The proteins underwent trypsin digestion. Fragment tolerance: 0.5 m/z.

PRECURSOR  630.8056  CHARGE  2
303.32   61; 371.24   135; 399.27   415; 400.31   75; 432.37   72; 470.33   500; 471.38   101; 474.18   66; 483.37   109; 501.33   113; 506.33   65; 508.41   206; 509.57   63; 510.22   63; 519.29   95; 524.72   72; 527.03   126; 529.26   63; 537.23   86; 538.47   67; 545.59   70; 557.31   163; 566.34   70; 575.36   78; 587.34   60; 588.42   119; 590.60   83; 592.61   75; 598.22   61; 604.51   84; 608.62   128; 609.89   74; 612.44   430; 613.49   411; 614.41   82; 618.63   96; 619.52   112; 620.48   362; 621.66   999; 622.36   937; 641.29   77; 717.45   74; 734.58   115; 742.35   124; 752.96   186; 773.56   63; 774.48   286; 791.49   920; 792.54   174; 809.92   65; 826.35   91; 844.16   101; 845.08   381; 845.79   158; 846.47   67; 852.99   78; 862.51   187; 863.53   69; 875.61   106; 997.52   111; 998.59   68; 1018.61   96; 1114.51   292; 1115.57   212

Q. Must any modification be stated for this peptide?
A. The answer is yes: cyclisation to pyroglutamate on the N-terminus.

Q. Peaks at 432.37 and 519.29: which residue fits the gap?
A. Taking the difference yields 86.92, in agreement with serine (S), residue mass 87.03.

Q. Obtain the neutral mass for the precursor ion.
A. It is 1259.597 Da, since (m/z − 1.00728) × 2 gives that value.

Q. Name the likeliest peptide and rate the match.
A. (pyro)-QTDAAGNTSSVVK
Posterior probability: 0.99

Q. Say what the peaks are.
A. y4 432.37 | y5 519.29 | y6 620.48 | y7 734.58 | y8 791.49 | y9 862.51 | y12²⁺ 575.36 | b4 399.27 | b5 470.33 | b7 641.29 | b8 742.35 | b12 1114.51 | y5-H2O 501.33 | y7-NH3 717.45 | y8-H2O 773.56 | y8-NH3 774.48 | b6-NH3 510.22 | b11-H2O 997.52 | a4 371.24 | prec-H2O²⁺ 621.66 | b4 13C 400.31 | b5 13C 471.38 | y8 13C 792.54 | y9 13C 863.53 | b12 13C 1115.57

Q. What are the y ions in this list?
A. y4, y5, y6, y7, y8, y9 and y12.

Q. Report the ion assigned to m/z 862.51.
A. The annotation at m/z 862.51 is y9, which stands for the last 9 residues (AGNTSSVVK), charge 1+.

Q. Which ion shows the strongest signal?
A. The ion prec-H2O²⁺ accounts for m/z 621.66: the whole peptide after loss of water.

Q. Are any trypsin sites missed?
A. No, none.